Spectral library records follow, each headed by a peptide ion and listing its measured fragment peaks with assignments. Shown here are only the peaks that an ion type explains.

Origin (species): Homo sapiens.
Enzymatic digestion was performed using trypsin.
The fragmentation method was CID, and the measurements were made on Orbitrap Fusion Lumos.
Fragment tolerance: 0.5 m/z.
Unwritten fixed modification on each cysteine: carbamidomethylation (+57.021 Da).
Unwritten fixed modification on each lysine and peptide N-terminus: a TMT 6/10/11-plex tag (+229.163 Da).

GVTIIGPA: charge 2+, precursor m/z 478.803
713.5[9999] = b5
770.5[9125] = b6
600.4[6381] = b4
244.2[4499] = y3
357.2[4462] = y4
187.1[3706] = y2
469.9[2242] = precursor-H2O(2+)
771.5[312] = b6 M+1
601.4[148] = b4 M+1
Probability: 99%